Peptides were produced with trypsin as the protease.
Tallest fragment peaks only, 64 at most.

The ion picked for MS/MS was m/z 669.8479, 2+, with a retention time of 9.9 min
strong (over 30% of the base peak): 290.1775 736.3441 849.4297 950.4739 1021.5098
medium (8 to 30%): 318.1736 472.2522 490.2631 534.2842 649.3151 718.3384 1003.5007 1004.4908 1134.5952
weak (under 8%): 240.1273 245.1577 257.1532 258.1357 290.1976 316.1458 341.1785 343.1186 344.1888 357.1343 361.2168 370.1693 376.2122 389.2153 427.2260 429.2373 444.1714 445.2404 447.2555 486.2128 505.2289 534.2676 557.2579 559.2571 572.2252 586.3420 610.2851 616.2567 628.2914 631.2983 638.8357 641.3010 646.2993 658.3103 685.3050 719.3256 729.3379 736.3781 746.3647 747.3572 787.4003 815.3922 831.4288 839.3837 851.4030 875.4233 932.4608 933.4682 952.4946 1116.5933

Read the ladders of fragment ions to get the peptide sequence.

A precursor at m/z 669.8479 with charge 2+ means a neutral mass of 1337.681 Da.

y ladder, starting at 19.018 for water plus a proton, read from the C-terminus:
y 376.2122: +357.1944 = unidentified residues
y 447.2555: +71.0433 = A
y 534.2842: +87.0287 = S
y 649.3151: +115.0309 = D
y 736.3441: +87.0290 = S
y 849.4297: +113.0856 = L/I
y 950.4739: +101.0442 = T
y 1021.5098: +71.0359 = A
y 1134.5952: +113.0854 = L/I
How far from the last y ion to MH+? 204.09 = F with the terminal +57.02

b series, read from the N-terminus, starting from a proton (1.007):
b 389.2153: +388.2080 = unidentified residues
b 490.2631: +101.0478 = T

What the steps support is [Carbamidomethyl]-FLATLSDSA[357.1944]; they leave the rest open. Mass does not tell L from I, so L stands for either.

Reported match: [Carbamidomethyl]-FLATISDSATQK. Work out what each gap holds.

357.1944: TQK, 357.201 by calculation
Peptide mass: 1337.683 Da (calculated).

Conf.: 90%
Peak labels: 376.2122 = y3 | 447.2555 = y4 | 534.2842 = y5 | 649.3151 = y6 | 736.3441 = y7 | 849.4297 = y8 | 950.4739 = y9 | 1021.5098 = y10 | 1134.5952 = y11 | 389.2153 = b3 | 490.2631 = b4 | 429.2373 = y4-H2O | 631.2983 = y6-H2O | 718.3384 = y7-H2O | 719.3256 = y7-NH3 | 831.4288 = y8-H2O | 932.4608 = y9-H2O | 1003.5007 = y10-H2O | 1004.4908 = y10-NH3 | 1116.5933 = y11-H2O | 472.2522 = b4-H2O | 787.4003 = b7-H2O | 361.2168 = a3 | 933.4682 = y9-H2O isotope